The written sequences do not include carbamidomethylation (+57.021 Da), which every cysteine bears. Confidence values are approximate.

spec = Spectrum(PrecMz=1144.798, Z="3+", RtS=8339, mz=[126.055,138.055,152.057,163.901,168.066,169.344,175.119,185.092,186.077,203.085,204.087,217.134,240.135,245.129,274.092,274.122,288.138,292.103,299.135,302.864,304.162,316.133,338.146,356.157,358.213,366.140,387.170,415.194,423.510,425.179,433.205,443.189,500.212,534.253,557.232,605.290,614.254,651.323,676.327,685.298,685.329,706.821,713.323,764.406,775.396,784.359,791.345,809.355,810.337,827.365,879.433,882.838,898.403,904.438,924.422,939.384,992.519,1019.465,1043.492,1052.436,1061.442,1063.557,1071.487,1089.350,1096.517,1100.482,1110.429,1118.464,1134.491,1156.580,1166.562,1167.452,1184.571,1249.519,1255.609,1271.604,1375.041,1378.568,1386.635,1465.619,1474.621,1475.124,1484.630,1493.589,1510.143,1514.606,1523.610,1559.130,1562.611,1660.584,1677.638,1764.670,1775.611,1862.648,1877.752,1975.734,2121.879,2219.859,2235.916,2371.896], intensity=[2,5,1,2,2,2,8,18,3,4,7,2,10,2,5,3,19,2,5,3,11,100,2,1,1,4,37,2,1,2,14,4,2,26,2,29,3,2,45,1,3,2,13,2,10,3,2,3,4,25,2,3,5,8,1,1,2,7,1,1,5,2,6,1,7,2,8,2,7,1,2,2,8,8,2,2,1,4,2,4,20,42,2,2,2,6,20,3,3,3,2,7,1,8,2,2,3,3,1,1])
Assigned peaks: 316.133 b(3); 676.327 y(6); 1475.124 y(30)-H3PO4(2+) M+1; 387.170 b(4); 605.290 y(5); 534.253 y(4); 1523.610 y(30)(2+); 1474.621 y(30)-H3PO4(2+); 288.138 a(3); 185.092 b(2); 433.205 y(3); 304.162 y(2); 775.396 y(7); 904.438 y(8); 1110.429 y(19)(2+); 1249.519 y(11); 1862.648 y(16); 175.119 y(1); 1764.670 y(16)-H3PO4; 1134.491 y(10); 1019.465 y(9); 1514.606 y(30)-H2O(2+); 299.135 int. PGGS; 1061.442 y(19)-H3PO4(2+); 203.085 int. AM; 443.189 int. PGGSGS; 1378.568 y(12); 882.838 y(16)-H3PO4(2+); 2219.859 y(19); 274.122 int. AMA; 1559.130 y(31)(2+); 2121.879 y(19)-H3PO4; 1562.611 y(14)-H3PO4; 1660.584 y(14); 1510.143 y(31)-H3PO4(2+); 1167.452 y(20)(2+); 1975.734 y(17); 1118.464 y(20)-H3PO4(2+); 1677.638 y(15)-H3PO4; 1877.752 y(17)-H3PO4; 217.134 int. PF-CO; 415.194 y(3)-H2O; 245.129 int. PF; 1493.589 y(13); 939.384 y(17)-H3PO4(2+); 1775.611 y(15); 2235.916 y(20)-H3PO4; 685.298 b(8); 358.213 int. PFL; 356.157 int. PGGSG
Likeliest peptide: (ac)-AAMAPGGSGSGGGVNPFLSDS(ph)DEDDDEVAATEER
How sure: 98%
Modifications: acetylation on the N-terminus and phosphorylation on S21 | Molecular formula: C135H207N38O63PS | Theoretical neutral mass: 3431.3620 Da | Share of listed intensity explained: 75% | Bonds covered: 23 of 33 | Source protein: RAB11-binding protein RELCH (RELCH, Q9P260) | Measured neutral mass: 3431.372 Da | Residues whose order the peaks leave open: A1-A2, P5-S8, G9-V14, P16-F17

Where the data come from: Sample: Homo sapiens. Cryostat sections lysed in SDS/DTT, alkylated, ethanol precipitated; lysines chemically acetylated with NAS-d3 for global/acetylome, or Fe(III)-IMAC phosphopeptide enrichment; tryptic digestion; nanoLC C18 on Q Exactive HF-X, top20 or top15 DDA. Experimental condition: material: brain tissue, entorhinal cortex; clinical group: Alzheimer's disease (Braak stage III-IV); extract: Fe(III)-IMAC phosphopeptide enrichment. Protease: trypsin. The peptide ions were fragmented by HCD.